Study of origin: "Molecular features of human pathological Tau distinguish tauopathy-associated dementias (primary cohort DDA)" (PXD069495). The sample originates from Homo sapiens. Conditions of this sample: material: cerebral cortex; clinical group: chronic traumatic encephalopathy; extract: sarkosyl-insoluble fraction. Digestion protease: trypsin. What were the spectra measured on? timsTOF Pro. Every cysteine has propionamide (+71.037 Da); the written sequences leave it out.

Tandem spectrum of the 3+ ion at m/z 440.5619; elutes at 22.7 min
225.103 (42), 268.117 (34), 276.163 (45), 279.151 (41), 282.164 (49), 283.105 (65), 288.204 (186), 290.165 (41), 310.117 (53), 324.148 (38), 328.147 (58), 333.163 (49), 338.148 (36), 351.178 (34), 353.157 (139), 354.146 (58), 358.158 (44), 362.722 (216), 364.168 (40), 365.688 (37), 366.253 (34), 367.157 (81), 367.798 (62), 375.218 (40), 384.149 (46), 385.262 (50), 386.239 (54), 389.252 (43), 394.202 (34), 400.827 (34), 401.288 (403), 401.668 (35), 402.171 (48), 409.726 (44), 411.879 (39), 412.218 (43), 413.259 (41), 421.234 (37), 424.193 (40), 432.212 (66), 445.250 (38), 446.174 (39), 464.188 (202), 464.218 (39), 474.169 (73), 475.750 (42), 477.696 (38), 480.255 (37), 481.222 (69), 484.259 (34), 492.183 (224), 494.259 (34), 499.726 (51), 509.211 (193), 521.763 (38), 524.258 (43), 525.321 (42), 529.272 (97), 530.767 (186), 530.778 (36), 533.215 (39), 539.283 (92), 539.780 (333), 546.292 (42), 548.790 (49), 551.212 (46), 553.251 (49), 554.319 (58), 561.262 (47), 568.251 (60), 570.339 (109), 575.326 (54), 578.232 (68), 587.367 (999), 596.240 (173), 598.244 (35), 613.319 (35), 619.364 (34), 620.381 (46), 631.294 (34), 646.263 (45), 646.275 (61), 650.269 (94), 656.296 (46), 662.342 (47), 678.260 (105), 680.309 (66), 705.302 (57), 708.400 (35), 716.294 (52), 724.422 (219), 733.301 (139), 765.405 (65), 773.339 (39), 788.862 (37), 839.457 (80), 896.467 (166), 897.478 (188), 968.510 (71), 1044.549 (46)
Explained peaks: 288.20 = y_2+ +IR | 401.29 = y_3+ +L | 587.37 = y_4+ +W | 724.42 = y_5+ +H | 362.72 = y_5++ | 839.46 = y_6+ +D | 896.47 = y_7+ +G | 484.26 = y_8++ +A | 225.10 = b_2+ +SH | 353.16 = b_3+ +Q | 424.19 = b_4+ +A | 481.22 = b_5+ +G | 596.24 = b_6+ +D | 733.30 = b_7+ +H | 367.16 = b_7++ | 570.34 = y_4-NH3+ | 475.75 = y_8-NH3++ | 539.28 = y_9-H2O++ | 539.78 = y_9-NH3++ | 464.19 = b_5-NH3+ | 578.23 = b_6-H2O+ | 568.25 = a_6+ | 705.30 = a_7+ | 310.12 = GDH internal | 324.15 = HW internal | 897.48 = y_7+ 13C
Sequence: SHQAGDHWLIR
Confidence in the match: 0.99
Elemental formula: C58H86N20O16
Monoisotopic mass: 1318.6531 Da
Matched intensity: 52%
Bonds covered: 8 of 10
Protein: Major vault protein (MVP, Q14764)
Residues: 350-360
Species: Homo sapiens
Order not fixed by the main ion series: S1-H2, I10-R11